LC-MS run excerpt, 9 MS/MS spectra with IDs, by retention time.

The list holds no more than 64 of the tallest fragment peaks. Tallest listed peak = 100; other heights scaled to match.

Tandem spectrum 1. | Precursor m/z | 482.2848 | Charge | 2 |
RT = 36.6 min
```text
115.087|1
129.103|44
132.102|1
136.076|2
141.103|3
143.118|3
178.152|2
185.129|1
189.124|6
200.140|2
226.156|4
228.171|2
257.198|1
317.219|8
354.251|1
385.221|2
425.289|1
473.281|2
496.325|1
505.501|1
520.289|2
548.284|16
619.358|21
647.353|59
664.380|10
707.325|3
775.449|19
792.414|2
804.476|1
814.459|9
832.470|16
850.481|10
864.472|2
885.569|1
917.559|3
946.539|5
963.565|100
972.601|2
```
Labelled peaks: y1 +L at 132.10, y2 +G at 189.12, y3 +K at 317.22, b3 +REV at 385.22, b4 +Y at 548.28, b5 +V at 647.35, b6 +K at 775.45, b7 +G at 832.47, b7-H2O at 814.46, a4 at 520.29, a5 at 619.36, a7 at 804.48, p-H2O++ at 473.28, p at 963.57, Imm-Y at 136.08
What it could be: {"REVYVKGL": "strong, 90%", "IDRVYKGI": "very weak, 5%"}
More than one peptide fits the precursor and some of the fragments.
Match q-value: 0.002

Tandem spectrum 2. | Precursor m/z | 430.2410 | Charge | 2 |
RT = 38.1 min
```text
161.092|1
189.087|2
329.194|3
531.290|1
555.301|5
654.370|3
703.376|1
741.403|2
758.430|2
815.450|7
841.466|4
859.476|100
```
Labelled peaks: y3 +PGR at 329.19, y7 at 758.43, b2 +TS at 189.09, b5 +VSR at 531.29, y5-NH3 at 555.30, y6-NH3 at 654.37, y7-NH3 at 741.40, a2 at 161.09, p at 859.48
What it could be: {"TSVSRPGR": "strong, 90%"}
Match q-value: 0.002

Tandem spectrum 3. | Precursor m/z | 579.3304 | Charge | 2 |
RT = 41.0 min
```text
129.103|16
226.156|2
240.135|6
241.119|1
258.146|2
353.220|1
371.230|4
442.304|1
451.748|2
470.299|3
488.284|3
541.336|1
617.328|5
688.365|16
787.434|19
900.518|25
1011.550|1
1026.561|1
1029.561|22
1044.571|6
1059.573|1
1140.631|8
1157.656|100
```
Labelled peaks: y4 at 488.28, y5 +E at 617.33, y6 +A at 688.37, y7 +V at 787.43, y8 +I at 900.52, y9 +E at 1029.56, b2 +KE at 258.15, b3 +I at 371.23, b4 +V at 470.30, b5 +A at 541.34, b9 at 1026.56, y9-H2O at 1011.55, b2-H2O at 240.14, b2-NH3 at 241.12, b3-H2O at 353.22, a4 at 442.30, p at 1157.66
What it could be: {"KEIVAEAERL": "very strong, 99%"}
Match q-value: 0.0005

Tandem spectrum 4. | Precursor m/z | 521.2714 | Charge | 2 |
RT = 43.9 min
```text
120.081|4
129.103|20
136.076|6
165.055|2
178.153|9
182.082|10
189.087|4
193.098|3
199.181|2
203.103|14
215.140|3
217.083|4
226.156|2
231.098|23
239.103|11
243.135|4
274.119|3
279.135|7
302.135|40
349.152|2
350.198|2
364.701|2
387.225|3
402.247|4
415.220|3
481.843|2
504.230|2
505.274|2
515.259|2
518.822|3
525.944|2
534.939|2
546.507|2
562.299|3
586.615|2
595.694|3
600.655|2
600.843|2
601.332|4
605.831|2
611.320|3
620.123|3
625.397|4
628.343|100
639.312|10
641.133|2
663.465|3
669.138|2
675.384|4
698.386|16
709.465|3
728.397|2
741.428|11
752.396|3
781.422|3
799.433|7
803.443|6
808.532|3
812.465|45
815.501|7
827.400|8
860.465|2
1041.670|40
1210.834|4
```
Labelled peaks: y1 +Y at 182.08, y2 +G at 239.10, b4 at 505.27, b5 +G at 562.30, b6 +L at 675.38, b7 +Q at 803.44, b8 +G at 860.47, y3-H2O at 349.15, Imm-Y at 136.08
What it could be: {"KVYNGLQGY": "strong, 90%"}
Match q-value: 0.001

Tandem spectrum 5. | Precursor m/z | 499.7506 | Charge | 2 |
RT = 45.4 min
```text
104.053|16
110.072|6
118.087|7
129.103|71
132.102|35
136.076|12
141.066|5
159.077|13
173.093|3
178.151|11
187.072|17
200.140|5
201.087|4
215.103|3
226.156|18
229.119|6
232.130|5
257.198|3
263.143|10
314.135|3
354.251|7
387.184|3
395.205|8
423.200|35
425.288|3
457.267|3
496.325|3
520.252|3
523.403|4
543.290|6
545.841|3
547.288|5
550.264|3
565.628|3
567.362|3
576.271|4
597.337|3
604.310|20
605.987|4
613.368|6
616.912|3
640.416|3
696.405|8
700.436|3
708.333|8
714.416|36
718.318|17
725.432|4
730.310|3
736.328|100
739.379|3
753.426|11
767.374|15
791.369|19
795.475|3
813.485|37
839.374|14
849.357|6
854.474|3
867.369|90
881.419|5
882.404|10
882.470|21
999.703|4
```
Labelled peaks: y1 +V at 118.09, y2 +N at 232.13, b5 at 547.29, b6 +G at 604.31, b7 +Y at 767.37, b8 +N at 881.42, y2-NH3 at 215.10, a7 at 739.38, Imm-Y at 136.08
What it could be: {"KEFAAGYNV": "strong, 90%"}
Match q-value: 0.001
Probably mixed in: GEVHPSEMI/2 at m/z 499.73, with y1 at 132.10, b2 at 187.07, y2 at 263.14, b4 at 423.20, b5 at 520.25, y5 at 576.27, b7 at 736.33, b8 at 867.37

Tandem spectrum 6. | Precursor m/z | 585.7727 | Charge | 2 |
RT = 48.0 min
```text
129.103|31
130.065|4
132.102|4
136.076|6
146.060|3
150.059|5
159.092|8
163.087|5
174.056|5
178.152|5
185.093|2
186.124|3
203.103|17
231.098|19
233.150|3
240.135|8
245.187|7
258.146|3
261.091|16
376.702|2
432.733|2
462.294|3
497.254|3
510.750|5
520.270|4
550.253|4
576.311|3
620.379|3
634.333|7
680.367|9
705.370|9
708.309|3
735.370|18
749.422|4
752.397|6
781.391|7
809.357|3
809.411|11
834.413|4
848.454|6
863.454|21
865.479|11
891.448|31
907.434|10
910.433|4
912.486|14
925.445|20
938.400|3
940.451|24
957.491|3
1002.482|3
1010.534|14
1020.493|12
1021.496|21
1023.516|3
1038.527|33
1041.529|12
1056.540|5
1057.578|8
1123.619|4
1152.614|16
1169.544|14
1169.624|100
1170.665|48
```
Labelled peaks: y1 +L at 132.10, y2 +T at 233.15, y4 +KT at 462.29, y6 +SM at 680.37, y7 +E at 809.41, y8 +M at 940.45, b2 +TE at 231.10, b8 at 938.40, y5-NH3 at 576.31, a2 at 203.10
What it could be: {"TEMESMKTTL": "strong, 90%"}
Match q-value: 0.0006

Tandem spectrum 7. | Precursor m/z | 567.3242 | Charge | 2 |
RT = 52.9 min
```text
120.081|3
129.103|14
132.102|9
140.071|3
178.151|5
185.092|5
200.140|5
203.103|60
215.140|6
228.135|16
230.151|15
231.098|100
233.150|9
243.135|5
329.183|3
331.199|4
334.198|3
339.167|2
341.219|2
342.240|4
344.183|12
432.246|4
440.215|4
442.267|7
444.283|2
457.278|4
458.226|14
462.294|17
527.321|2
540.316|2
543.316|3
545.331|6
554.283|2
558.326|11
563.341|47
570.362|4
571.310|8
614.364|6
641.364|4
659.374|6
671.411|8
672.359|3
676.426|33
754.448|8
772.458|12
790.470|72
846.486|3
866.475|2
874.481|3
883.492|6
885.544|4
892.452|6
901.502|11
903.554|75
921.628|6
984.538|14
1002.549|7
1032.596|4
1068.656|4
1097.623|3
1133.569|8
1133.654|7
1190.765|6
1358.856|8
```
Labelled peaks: y1 +I at 132.10, y2 +T at 233.15, y3 +T at 334.20, y4 +K at 462.29, y5 +T at 563.34, y6 +I at 676.43, y7 +N at 790.47, y8 +I at 903.55, y9 +E at 1032.60, b2 +TE at 231.10, b3 +I at 344.18, b4 +N at 458.23, b5 +I at 571.31, b6 +T at 672.36, b8 +KT at 901.50, b9 +T at 1002.55, y2-H2O at 215.14, y4-H2O at 444.28, y5-H2O at 545.33, y7-H2O at 772.46, y8-H2O at 885.54, b4-H2O at 440.22, b5-NH3 at 554.28, b8-H2O at 883.49, b9-H2O at 984.54, a2 at 203.10, a5 at 543.32, p-H2O++ at 558.33, internal-IN-CO at 200.14, internal-IN at 228.14, internal-TK at 230.15, internal-EI at 243.14, internal-NIT at 329.18, internal-TKT at 331.20, internal-INI at 341.22, internal-TKTT at 432.25, internal-INIT at 442.27, internal-NITK at 457.28
What it could be: {"TEINITKTTI": "very strong, 99%"}
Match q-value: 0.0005

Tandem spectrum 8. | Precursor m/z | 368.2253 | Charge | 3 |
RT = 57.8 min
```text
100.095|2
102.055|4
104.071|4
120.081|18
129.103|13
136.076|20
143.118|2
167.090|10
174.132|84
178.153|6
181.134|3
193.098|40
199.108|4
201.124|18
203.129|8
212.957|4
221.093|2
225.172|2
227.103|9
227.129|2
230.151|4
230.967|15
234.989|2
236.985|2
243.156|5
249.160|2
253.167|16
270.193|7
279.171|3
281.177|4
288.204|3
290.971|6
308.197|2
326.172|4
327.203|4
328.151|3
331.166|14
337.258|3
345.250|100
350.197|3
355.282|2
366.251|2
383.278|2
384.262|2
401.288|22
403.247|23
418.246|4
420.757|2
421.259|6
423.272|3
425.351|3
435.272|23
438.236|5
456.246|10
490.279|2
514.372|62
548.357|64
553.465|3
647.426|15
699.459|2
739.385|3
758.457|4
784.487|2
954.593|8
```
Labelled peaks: y2 +LF at 279.17, y3 +R at 435.27, y4 +I at 548.36, y5 +V at 647.43, b2 +KT at 230.15, b3 +P at 327.20, b4 +E at 456.25, y3-NH3 at 418.25, y6-H2O at 758.46, b4-H2O at 438.24, internal-PEV at 326.17, internal-TPE at 328.15, internal-IRL at 383.28, Imm-E at 102.06, Imm-F at 120.08
What it could be: {"KTPEVIRLF": "very strong, 99%"}
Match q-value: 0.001

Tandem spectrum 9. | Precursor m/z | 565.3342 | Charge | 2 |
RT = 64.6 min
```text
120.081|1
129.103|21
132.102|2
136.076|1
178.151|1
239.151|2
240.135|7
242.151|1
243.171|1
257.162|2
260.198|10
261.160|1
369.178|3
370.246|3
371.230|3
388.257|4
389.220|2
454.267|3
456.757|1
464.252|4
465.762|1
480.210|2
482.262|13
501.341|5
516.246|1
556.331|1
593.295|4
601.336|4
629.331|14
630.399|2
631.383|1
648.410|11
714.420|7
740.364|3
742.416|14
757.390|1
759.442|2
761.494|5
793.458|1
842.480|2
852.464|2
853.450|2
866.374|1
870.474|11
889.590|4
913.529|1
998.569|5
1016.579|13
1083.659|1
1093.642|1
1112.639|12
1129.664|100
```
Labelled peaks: y1 +L at 132.10, y2 +K at 260.20, y3 +Q at 388.26, y4 +I at 501.34, y5 +F at 648.41, y6 +L at 761.49, y7 +K at 889.59, b3 +(-17.03)-QEK at 369.18, b4 +L at 482.26, b5 +F at 629.33, b6 +I at 742.42, b7 +Q at 870.47, b8 +K at 998.57, y2-NH3 at 243.17, y3-H2O at 370.25, y3-NH3 at 371.23, y5-NH3 at 631.38, b4-H2O at 464.25, b7-H2O at 852.46, b7-NH3 at 853.45, a4 at 454.27, a5 at 601.34, a6 at 714.42, a7 at 842.48, p-H2O++ at 556.33, p at 1129.66, internal-FIQ at 389.22, Imm-F at 120.08
What it could be: {"(-17.03)-QEKLFIQKL": "very strong, 99%"}
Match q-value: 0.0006

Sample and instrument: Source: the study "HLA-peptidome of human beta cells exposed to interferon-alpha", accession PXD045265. The origin of the sample is Homo sapiens. The sample: strain: ECN90 beta-cell line; material: pancreatic beta cells; treatment: interferon-alpha; fraction: odd HPLC fractions pool. The peptides were analyzed without enzymatic digestion. For these measurements the instrument was Q Exactive HF.